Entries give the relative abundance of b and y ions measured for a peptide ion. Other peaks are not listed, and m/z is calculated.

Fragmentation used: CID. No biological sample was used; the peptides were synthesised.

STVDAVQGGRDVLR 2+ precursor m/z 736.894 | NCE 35
* 288.155/1.3 (b3)
* 288.203/1.3 (y2)
* 386.725/0.8 (y7(2+))
* 387.271/21.4 (y3)
* 403.182/1.0 (b4)
* 450.754/1.5 (y8(2+))
* 474.219/8.5 (b5)
* 486.249/1.6 (b10(2+))
* 500.288/1.5 (y9(2+))
* 502.298/4.6 (y4)
* 535.807/100.0 (y10(2+))
* 543.762/1.2 (b11(2+))
* 573.288/2.5 (b6)
* 593.320/15.5 (y11(2+))
* 642.855/2.0 (y12(2+))
* 658.399/0.7 (y5)
* 693.378/3.6 (y13(2+))
* 701.346/1.7 (b7)
* 715.421/8.2 (y6)
* 758.368/0.8 (b8)
* 772.442/2.1 (y7)
* 815.389/0.2 (b9)
* 900.501/1.0 (y8)
* 971.490/3.4 (b10)
* 999.569/2.1 (y9)
* 1070.607/0.6 (y10)
* 1086.517/30.0 (b11)
* 1185.586/3.5 (b12)
* 1185.633/3.5 (y11)
* 1284.702/0.2 (y12)
* 1298.670/14.0 (b13)

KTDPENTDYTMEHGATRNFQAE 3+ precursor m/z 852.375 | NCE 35
* 286.140/0.2 (b5(2+))
* 343.161/0.2 (b6(2+))
* 345.177/11.1 (b3)
* 347.156/0.7 (y3)
* 433.212/0.1 (y7(2+))
* 442.230/0.6 (b4)
* 451.199/0.4 (b8(2+))
* 494.225/0.6 (y4)
* 497.241/0.3 (y9(2+))
* 532.730/0.1 (b9(2+))
* 565.771/8.0 (y10(2+))
* 571.272/1.0 (b5)
* 583.254/0.5 (b10(2+))
* 608.267/0.7 (y5)
* 630.292/1.1 (y11(2+))
* 648.774/1.1 (b11(2+))
* 685.315/1.4 (b6)
* 695.812/2.1 (y12(2+))
* 713.296/2.3 (b12(2+))
* 746.336/2.6 (y13(2+))
* 764.369/4.8 (y6)
* 781.825/9.9 (b13(2+))
* 786.363/1.2 (b7)
* 810.336/4.1 (b14(2+))
* 827.868/14.9 (y14(2+))
* 845.854/0.4 (b15(2+))
* 865.416/5.5 (y7)
* 885.381/1.5 (y15(2+))
* 896.378/0.8 (b16(2+))
* 901.390/7.5 (b8)
* 936.453/6.6 (y8)
* 974.429/2.3 (b17(2+))
* 993.475/28.3 (y9)
* 1031.450/3.5 (b18(2+))
* 1057.448/2.0 (y18(2+))
* 1064.453/1.9 (b9)
* 1104.984/8.1 (b19(2+))
* 1105.974/100.0 (y19(2+))
* 1130.534/8.2 (y10)
* 1163.487/12.3 (y20(2+))
* 1165.501/2.0 (b10)
* 1169.014/2.8 (b20(2+))
* 1214.011/28.3 (y21(2+))
* 1259.576/2.0 (y11)
* 1296.541/1.6 (b11)
* 1390.617/1.2 (y12)
* 1425.584/6.1 (b12)
* 1491.665/1.2 (y13)
* 1562.643/0.4 (b13)
* 1654.728/1.5 (y14)
* 1769.755/0.3 (y15)
* 1870.802/0.1 (y16)
* 1984.845/0.1 (y17)

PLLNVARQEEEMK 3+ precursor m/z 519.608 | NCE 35
* 147.113/0.1 (y1)
* 204.102/0.5 (y3(2+))
* 211.144/6.6 (b2)
* 268.623/1.0 (y4(2+))
* 278.153/5.0 (y2)
* 324.228/2.7 (b3)
* 333.144/1.8 (y5(2+))
* 382.742/2.6 (b7(2+))
* 407.196/6.8 (y3)
* 438.271/3.8 (b4)
* 475.224/5.7 (y7(2+))
* 510.743/51.3 (y8(2+))
* 511.293/20.4 (b9(2+))
* 536.238/2.3 (y4)
* 537.340/4.1 (b5)
* 560.277/4.0 (y9(2+))
* 575.814/3.7 (b10(2+))
* 608.377/1.7 (b6)
* 617.298/18.4 (y10(2+))
* 640.336/17.8 (b11(2+))
* 665.281/9.1 (y5)
* 673.840/100.0 (y11(2+))
* 730.382/31.0 (y12(2+))
* 764.478/0.6 (b7)
* 793.340/1.4 (y6)
* 892.536/0.9 (b8)
* 949.441/0.2 (y7)
* 1150.621/0.3 (b10)
* 1279.664/0.4 (b11)

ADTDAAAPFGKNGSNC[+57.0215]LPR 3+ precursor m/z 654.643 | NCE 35
* 187.071/0.1 (b2)
* 272.172/4.1 (y2)
* 273.147/0.4 (y4(2+))
* 288.119/4.0 (b3)
* 330.168/0.7 (y5(2+))
* 373.684/2.0 (y6(2+))
* 385.256/5.7 (y3)
* 402.195/1.0 (y7(2+))
* 403.146/2.9 (b4)
* 459.217/2.9 (y8(2+))
* 474.183/10.7 (b5)
* 523.251/3.9 (b11(2+))
* 523.264/3.9 (y9(2+))
* 545.220/15.2 (b6)
* 545.286/15.2 (y4)
* 551.775/5.3 (y10(2+))
* 608.783/10.4 (b13(2+))
* 616.257/31.0 (b7)
* 625.309/18.3 (y11(2+))
* 659.329/1.5 (y5)
* 673.835/100.0 (y12(2+))
* 709.321/49.3 (b15(2+))
* 709.354/49.3 (y13(2+))
* 713.310/4.7 (b8)
* 744.872/62.9 (y14(2+))
* 746.361/6.6 (y6)
* 789.336/2.8 (b16(2+))
* 803.383/6.7 (y7)
* 837.904/23.3 (y16(2+))
* 845.878/3.6 (b17(2+))
* 888.428/21.0 (y17(2+))
* 917.400/8.5 (b10)
* 917.426/8.5 (y8)
* 945.942/2.1 (y18(2+))
* 1045.495/0.8 (b11)
* 1045.521/0.8 (y9)
* 1102.542/0.6 (y10)
* 1159.538/0.3 (b12)
* 1303.591/0.1 (b14)
* 1577.665/0.2 (b16)

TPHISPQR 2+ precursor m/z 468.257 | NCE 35
* 175.119/0.4 (y1)
* 199.108/0.5 (b2)
* 225.129/0.1 (b4(2+))
* 244.135/0.2 (y4(2+))
* 303.178/0.1 (y2)
* 317.171/0.1 (b6(2+))
* 336.167/0.5 (b3)
* 369.206/100.0 (y6(2+))
* 381.201/0.1 (b7(2+))
* 400.230/0.5 (y3)
* 417.733/1.1 (y7(2+))
* 449.251/1.0 (b4)
* 487.262/5.3 (y4)
* 536.283/0.3 (b5)
* 600.346/2.2 (y5)
* 633.336/0.1 (b6)
* 737.405/1.0 (y6)
* 761.394/0.3 (b7)
* 834.458/0.1 (y7)

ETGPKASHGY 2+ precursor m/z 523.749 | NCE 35
* 182.081/10.5 (y1)
* 231.098/2.7 (b2)
* 239.103/57.2 (y2)
* 331.666/3.3 (y6(2+))
* 376.162/17.7 (y3)
* 380.193/1.9 (y7(2+))
* 404.701/32.1 (b8(2+))
* 408.704/48.1 (y8(2+))
* 433.212/66.7 (b9(2+))
* 459.227/100.0 (y9(2+))
* 534.231/12.2 (y5)
* 584.304/7.2 (b6)
* 671.336/12.8 (b7)
* 759.378/12.3 (y7)
* 808.395/43.0 (b8)
* 816.400/22.2 (y8)
* 865.416/4.5 (b9)
* 917.448/1.6 (y9)

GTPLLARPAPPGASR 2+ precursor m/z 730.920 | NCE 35
* 256.129/1.8 (b3)
* 262.151/13.1 (y2)
* 328.180/7.6 (y7(2+))
* 333.188/12.8 (y3)
* 355.221/6.6 (b7(2+))
* 369.213/15.4 (b4)
* 390.210/3.8 (y4)
* 439.266/5.9 (b9(2+))
* 482.297/13.1 (b5)
* 487.262/12.8 (y5)
* 490.275/6.6 (y10(2+))
* 536.319/4.7 (b11(2+))
* 553.334/9.2 (b6)
* 584.315/61.2 (y6)
* 600.348/13.8 (b13(2+))
* 603.359/9.8 (y12(2+))
* 651.886/36.9 (y13(2+))
* 655.352/9.7 (y7)
* 702.410/18.8 (y14(2+))
* 709.436/55.7 (b7)
* 752.405/100.0 (y8)
* 806.488/4.3 (b8)
* 877.525/14.1 (b9)
* 908.506/22.7 (y9)
* 974.578/1.8 (b10)
* 979.543/9.4 (y10)
* 1071.631/4.8 (b11)
* 1092.627/19.2 (y11)
* 1128.652/10.4 (b12)
* 1199.690/7.7 (b13)
* 1205.711/2.8 (y12)
* 1286.722/12.4 (b14)

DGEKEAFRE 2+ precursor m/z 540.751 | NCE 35
* 173.056/0.8 (b2)
* 280.122/0.3 (b5(2+))
* 302.098/1.8 (b3)
* 304.162/3.2 (y2)
* 326.158/0.5 (y5(2+))
* 389.174/0.1 (b7(2+))
* 390.206/14.2 (y6(2+))
* 430.193/1.2 (b4)
* 451.230/7.3 (y3)
* 454.727/1.9 (y7(2+))
* 467.225/11.5 (b8(2+))
* 483.238/100.0 (y8(2+))
* 522.267/27.1 (y4)
* 559.236/4.8 (b5)
* 630.273/2.0 (b6)
* 651.310/41.6 (y5)
* 777.341/1.7 (b7)
* 779.405/10.8 (y6)
* 908.447/0.5 (y7)
* 933.442/0.3 (b8)
* 965.469/0.1 (y8)

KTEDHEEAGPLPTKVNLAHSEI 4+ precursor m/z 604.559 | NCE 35
* 180.100/0.3 (b3(2+))
* 230.150/1.4 (b2)
* 243.121/8.6 (y4(2+))
* 247.445/0.4 (b6(3+))
* 261.145/2.5 (y2)
* 290.459/0.3 (b7(3+))
* 306.143/4.2 (b5(2+))
* 314.138/0.7 (b8(3+))
* 333.146/0.3 (b9(3+))
* 335.182/0.9 (y6(2+))
* 337.526/0.7 (y9(3+))
* 348.177/4.7 (y3)
* 359.193/3.7 (b3)
* 365.496/0.8 (b10(3+))
* 370.664/10.6 (b6(2+))
* 371.208/4.4 (y10(3+))
* 392.203/0.6 (y7(2+))
* 403.191/2.0 (b11(3+))
* 435.185/28.1 (b7(2+))
* 435.542/28.1 (b12(3+))
* 441.738/4.6 (y8(2+))
* 469.225/4.2 (b13(3+))
* 470.704/27.5 (b8(2+))
* 473.605/13.5 (y13(3+))
* 474.219/13.5 (b4)
* 485.235/17.3 (y4)
* 492.612/3.7 (y14(3+))
* 499.215/37.9 (b9(2+))
* 505.785/10.4 (y9(2+))
* 516.291/5.4 (y15(3+))
* 547.741/26.4 (b10(2+))
* 556.273/17.6 (y5)
* 556.309/17.6 (y10(2+))
* 582.960/13.5 (b16(3+))
* 611.278/8.9 (b5)
* 620.655/2.7 (b17(3+))
* 644.334/10.8 (b18(3+))
* 648.006/17.1 (y18(3+))
* 652.810/6.0 (b12(2+))
* 661.377/7.4 (y12(2+))
* 669.357/7.7 (y6)
* 686.348/18.4 (y19(3+))
* 690.020/21.8 (b19(3+))
* 703.333/7.0 (b13(2+))
* 709.904/39.9 (y13(2+))
* 719.031/16.5 (b20(3+))
* 729.362/11.3 (y20(3+))
* 738.414/46.5 (y14(2+))
* 740.321/8.0 (b6)
* 762.045/26.0 (b21(3+))
* 763.045/100.0 (y21(3+))
* 767.381/11.0 (b14(2+))
* 773.933/39.2 (y15(2+))
* 783.400/19.6 (y7)
* 816.915/17.4 (b15(2+))
* 838.454/9.3 (y16(2+))
* 869.364/5.6 (b7)
* 873.936/0.6 (b16(2+))
* 882.468/15.6 (y8)
* 902.976/7.3 (y17(2+))
* 930.479/2.4 (b17(2+))
* 940.401/5.4 (b8)
* 965.997/13.9 (b18(2+))
* 971.505/1.5 (y18(2+))
* 997.422/8.4 (b9)
* 1010.563/3.3 (y9)
* 1029.019/0.6 (y19(2+))
* 1034.526/0.4 (b19(2+))
* 1093.540/0.9 (y20(2+))
* 1094.475/0.8 (b10)
* 1111.611/1.6 (y10)
* 1144.064/0.2 (y21(2+))
* 1207.559/4.4 (b11)
* 1208.663/6.8 (y11)
* 1304.612/0.1 (b12)
* 1418.800/0.1 (y13)

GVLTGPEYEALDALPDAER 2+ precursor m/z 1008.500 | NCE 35
* 304.162/0.7 (y2)
* 371.229/1.9 (b4)
* 375.199/11.7 (y3)
* 428.250/1.6 (b5)
* 490.226/2.1 (y4)
* 500.259/0.1 (y9(2+))
* 525.303/0.5 (b6)
* 587.278/100.0 (y5)
* 600.299/0.1 (y11(2+))
* 654.346/1.7 (b7)
* 700.362/31.3 (y6)
* 746.352/0.2 (y13(2+))
* 771.400/21.1 (y7)
* 794.878/9.3 (y14(2+))
* 817.409/4.0 (b8)
* 823.389/7.5 (y15(2+))
* 873.913/18.1 (y16(2+))
* 886.427/35.3 (y8)
* 930.455/20.4 (y17(2+))
* 946.452/6.9 (b9)
* 999.511/14.7 (y9)
* 1017.489/2.1 (b10)
* 1070.548/20.4 (y10)
* 1130.573/15.7 (b11)
* 1199.590/16.1 (y11)
* 1245.600/10.0 (b12)
* 1316.637/14.1 (b13)
* 1362.654/7.9 (y12)
* 1429.721/37.1 (b14)
* 1491.696/0.7 (y13)
* 1526.774/0.6 (b15)
* 1588.749/13.7 (y14)
* 1641.801/1.1 (b16)
* 1645.770/9.8 (y15)
* 1712.838/0.7 (b17)
* 1746.818/2.4 (y16)
* 1841.880/1.2 (b18)
* 1859.902/0.2 (y17)